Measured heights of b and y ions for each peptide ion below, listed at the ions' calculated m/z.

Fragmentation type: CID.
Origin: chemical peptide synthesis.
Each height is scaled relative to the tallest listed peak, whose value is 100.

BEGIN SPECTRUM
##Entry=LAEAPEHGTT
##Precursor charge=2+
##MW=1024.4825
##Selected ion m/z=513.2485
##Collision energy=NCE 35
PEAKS
185.128;46 [b2]
272.622;6 [y5^2]
314.171;26 [b3]
321.148;11 [y6^2]
385.208;46 [b4]
403.196;23 [b8^2]
415.194;6 [y4]
421.188;26 [y8^2]
453.719;63 [b9^2]
456.707;9 [y9^2]
482.261;15 [b5]
544.236;2 [y5]
611.304;6 [b6]
641.289;100 [y6]
712.326;60 [y7]
748.362;3 [b7]
805.384;3 [b8]
841.369;88 [y8]
906.432;17 [b9]
912.406;12 [y9]
END SPECTRUM

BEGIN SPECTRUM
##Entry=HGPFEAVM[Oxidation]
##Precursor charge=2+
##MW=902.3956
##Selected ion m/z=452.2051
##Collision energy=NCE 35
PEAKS
166.053;41 [y1]
265.122;14 [y2]
320.148;2 [b6^2]
336.159;9 [y3]
369.682;5 [b7^2]
439.209;5 [b4]
465.201;2 [y4]
568.251;11 [b5]
639.289;18 [b6]
738.357;100 [b7]
END SPECTRUM

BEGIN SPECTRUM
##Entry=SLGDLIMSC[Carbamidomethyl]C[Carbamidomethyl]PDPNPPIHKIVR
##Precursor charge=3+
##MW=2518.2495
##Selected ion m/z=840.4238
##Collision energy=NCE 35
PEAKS
326.716;2 [y5^2]
373.172;3 [b4]
431.785;1 [y7^2]
480.311;18 [y8^2]
486.256;7 [b5]
515.366;2 [y4]
537.333;2 [y9^2]
585.859;32 [y10^2]
599.340;8 [b6]
643.372;2 [y11^2]
652.425;2 [y5]
691.899;10 [y12^2]
730.380;4 [b7]
765.509;4 [y6]
771.914;17 [y13^2]
817.412;13 [b8]
851.929;9 [y14^2]
862.562;3 [y7]
895.445;51 [y15^2]
959.615;8 [y8]
960.966;100 [y16^2]
977.443;5 [b9]
1002.952;2 [b18^2]
1017.508;63 [y17^2]
1067.000;2 [b19^2]
1073.658;16 [y9]
1123.542;4 [b20^2]
1131.563;10 [y19^2]
1137.474;3 [b10]
1160.074;57 [y20^2]
1170.711;10 [y10]
1173.076;7 [b21^2]
1216.616;1 [y21^2]
1349.553;10 [b12]
1560.649;3 [b14]
END SPECTRUM

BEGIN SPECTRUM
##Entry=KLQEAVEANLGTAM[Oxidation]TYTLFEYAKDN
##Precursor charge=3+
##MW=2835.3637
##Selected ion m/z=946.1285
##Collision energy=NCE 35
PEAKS
370.245;2 [b3]
376.183;16 [y3]
399.721;3 [b7^2]
443.701;3 [y7^2]
447.220;11 [y4]
499.287;4 [b4]
500.243;2 [y8^2]
548.803;6 [b10^2]
570.325;7 [b5]
577.314;3 [b11^2]
610.283;25 [y5]
627.838;5 [b12^2]
632.298;3 [y10^2]
663.357;6 [b13^2]
669.393;26 [b6]
682.822;8 [y11^2]
736.874;11 [b14^2]
739.326;32 [y6]
756.340;10 [y12^2]
787.398;25 [b15^2]
791.858;14 [y13^2]
798.436;19 [b7]
842.382;15 [y14^2]
869.473;51 [b8]
870.893;46 [y15^2]
886.394;39 [y7]
919.454;61 [b17^2]
927.435;74 [y16^2]
975.996;31 [b18^2]
983.516;17 [b9]
984.456;20 [y17^2]
999.478;12 [y8]
1019.975;11 [y18^2]
1049.530;50 [b19^2]
1084.496;22 [y19^2]
1096.600;24 [b10]
1100.526;24 [y9]
1114.051;63 [b20^2]
1134.031;16 [y20^2]
1153.621;9 [b11]
1169.549;9 [y21^2]
1195.583;57 [b21^2]
1231.101;100 [b22^2]
1254.669;13 [b12]
1263.589;27 [y10]
1295.149;67 [b23^2]
1298.100;15 [y23^2]
1325.706;5 [b13]
1352.662;34 [b24^2]
1354.642;13 [y24^2]
1364.637;7 [y11]
1511.672;4 [y12]
1573.789;2 [b15]
1582.709;2 [y13]
1740.779;1 [y15]
END SPECTRUM

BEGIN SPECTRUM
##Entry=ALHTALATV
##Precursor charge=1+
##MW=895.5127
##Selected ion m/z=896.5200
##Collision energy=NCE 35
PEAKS
322.187;2 [b3]
423.235;7 [b4]
494.272;22 [b5]
575.340;1 [y6]
607.356;49 [b6]
678.393;100 [b7]
712.399;12 [y7]
779.441;80 [b8]
END SPECTRUM

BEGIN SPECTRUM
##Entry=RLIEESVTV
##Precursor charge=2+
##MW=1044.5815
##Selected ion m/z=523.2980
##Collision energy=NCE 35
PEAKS
219.134;33 [y2]
318.202;1 [y3]
383.277;2 [b3]
405.234;11 [y4]
414.235;5 [b7^2]
464.759;100 [b8^2]
512.319;2 [b4]
641.362;5 [b5]
663.320;2 [y6]
728.394;4 [b6]
827.462;73 [b7]
928.510;14 [b8]
END SPECTRUM

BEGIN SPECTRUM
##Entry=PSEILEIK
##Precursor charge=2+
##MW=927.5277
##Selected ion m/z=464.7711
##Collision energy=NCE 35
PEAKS
147.113;10 [y1]
185.092;18 [b2]
251.665;4 [y4^2]
260.197;86 [y2]
314.135;19 [b3]
372.729;1 [y6^2]
389.239;10 [y3]
427.219;21 [b4]
502.324;29 [y4]
540.303;13 [b5]
615.408;41 [y5]
669.345;78 [b6]
744.450;92 [y6]
782.429;13 [b7]
831.482;100 [y7]
END SPECTRUM

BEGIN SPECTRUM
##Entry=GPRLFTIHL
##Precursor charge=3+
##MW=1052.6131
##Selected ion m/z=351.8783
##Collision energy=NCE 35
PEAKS
132.102;4 [y1]
212.637;2 [b4^2]
242.150;23 [y4^2]
269.161;8 [y2]
286.171;87 [b5^2]
311.183;4 [b3]
315.684;13 [y5^2]
336.695;19 [b6^2]
382.245;28 [y3]
424.267;9 [b4]
450.277;13 [y7^2]
461.767;13 [b8^2]
483.293;100 [y4]
571.335;11 [b5]
630.361;6 [y5]
END SPECTRUM

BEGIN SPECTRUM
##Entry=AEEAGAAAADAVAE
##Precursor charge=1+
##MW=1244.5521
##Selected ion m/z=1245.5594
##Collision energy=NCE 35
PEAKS
529.225;2 [b6]
600.262;3 [b7]
646.304;2 [y7]
671.299;7 [b8]
717.341;1 [y8]
742.337;11 [b9]
845.400;2 [y10]
857.364;15 [b10]
928.401;26 [b11]
1027.469;100 [b12]
1045.480;1 [y12]
1098.506;46 [b13]
END SPECTRUM

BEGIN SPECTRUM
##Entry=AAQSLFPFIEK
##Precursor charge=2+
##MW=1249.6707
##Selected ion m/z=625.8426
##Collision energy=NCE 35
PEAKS
271.140;3 [b3]
276.155;9 [y2]
358.172;4 [b4]
389.239;4 [y3]
471.256;33 [b5]
490.776;6 [y8^2]
536.308;4 [y4]
554.805;18 [y9^2]
590.324;5 [y10^2]
618.325;11 [b6]
633.361;29 [y5]
715.377;2 [b7]
780.429;100 [y6]
862.446;3 [b8]
893.513;8 [y7]
975.530;16 [b9]
980.545;15 [y8]
1104.572;5 [b10]
END SPECTRUM

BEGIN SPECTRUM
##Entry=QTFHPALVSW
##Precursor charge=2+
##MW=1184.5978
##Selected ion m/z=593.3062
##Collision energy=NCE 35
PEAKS
205.097;32 [y1]
230.114;2 [b2]
292.129;92 [y2]
391.198;18 [y3]
398.211;2 [b7^2]
447.745;8 [b8^2]
491.261;18 [b9^2]
504.282;3 [y4]
514.241;8 [b4]
529.277;2 [y9^2]
575.319;32 [y5]
672.372;13 [y6]
682.331;3 [b6]
795.415;23 [b7]
809.430;2 [y7]
894.483;100 [b8]
956.499;12 [y8]
981.515;38 [b9]
END SPECTRUM

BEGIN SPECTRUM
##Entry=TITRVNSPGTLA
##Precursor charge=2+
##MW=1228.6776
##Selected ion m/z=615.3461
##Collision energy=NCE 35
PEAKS
203.139;6 [y2]
215.139;3 [b2]
304.187;2 [y3]
457.756;1 [y9^2]
458.261;55 [y5]
463.756;4 [b9^2]
472.288;4 [b4]
508.280;4 [y10^2]
514.280;21 [b10^2]
545.293;18 [y6]
571.356;100 [b5]
659.336;4 [y7]
685.399;22 [b6]
758.404;2 [y8]
772.431;57 [b7]
926.505;5 [b9]
1015.553;10 [y10]
1027.553;19 [b10]
END SPECTRUM

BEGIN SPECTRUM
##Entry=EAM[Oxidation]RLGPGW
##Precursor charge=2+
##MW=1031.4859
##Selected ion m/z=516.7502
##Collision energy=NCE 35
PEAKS
201.087;2 [b2]
205.097;17 [y1]
262.119;4 [y2]
343.193;2 [y6^2]
348.122;2 [b3]
359.171;100 [y3]
386.195;3 [b7^2]
414.705;5 [b8^2]
416.193;90 [y4]
452.229;5 [y8^2]
504.223;9 [b4]
529.277;10 [y5]
617.308;16 [b5]
674.329;20 [b6]
685.378;17 [y6]
828.403;10 [b8]
832.413;6 [y7]
END SPECTRUM

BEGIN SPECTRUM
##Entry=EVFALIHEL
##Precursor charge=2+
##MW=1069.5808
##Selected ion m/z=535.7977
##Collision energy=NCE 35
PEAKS
229.118;11 [b2]
261.145;2 [y2]
376.187;5 [b3]
398.203;58 [y3]
421.742;35 [y7^2]
447.224;6 [b4]
470.250;8 [b8^2]
471.276;2 [y8^2]
511.287;100 [y4]
560.308;12 [b5]
624.372;88 [y5]
673.392;12 [b6]
695.409;26 [y6]
810.451;5 [b7]
842.477;36 [y7]
939.493;3 [b8]
END SPECTRUM